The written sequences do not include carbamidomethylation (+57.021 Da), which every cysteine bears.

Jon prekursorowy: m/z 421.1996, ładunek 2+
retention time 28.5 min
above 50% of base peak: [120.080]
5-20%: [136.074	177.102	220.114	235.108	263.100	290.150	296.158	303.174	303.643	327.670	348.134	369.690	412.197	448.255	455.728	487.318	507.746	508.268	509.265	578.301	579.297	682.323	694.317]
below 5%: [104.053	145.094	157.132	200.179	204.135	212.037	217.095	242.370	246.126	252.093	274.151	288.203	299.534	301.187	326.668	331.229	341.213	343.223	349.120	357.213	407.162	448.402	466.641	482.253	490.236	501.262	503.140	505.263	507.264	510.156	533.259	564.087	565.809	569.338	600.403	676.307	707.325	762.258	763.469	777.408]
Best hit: FDM(+15.99)GSLR
Est. probability: 75%
Could also be: none in contention
Neutral mass: 840.385 Da
Peak annotations:
| m/z | ion |
|---|---|
| 288.203 | y2 |
| 579.297 | y5 |
| 290.150 | y5²⁺ |
| 694.317 | y6 |
| 263.100 | b2 |
| 676.307 | y6-H2O |
| 235.108 | a2 |
| 412.197 | p-H2O²⁺ |
| 104.053 | M immonium |
| 120.080 | F immonium |

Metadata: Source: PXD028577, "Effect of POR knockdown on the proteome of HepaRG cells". The sample is from Homo sapiens. Recorded for this sample: strain: HepaRG; material: differentiated HepaRG cells; genotype: vector control. Protease for the digest: trypsin. Run on 6550 iFunnel Q-TOF LC/MS.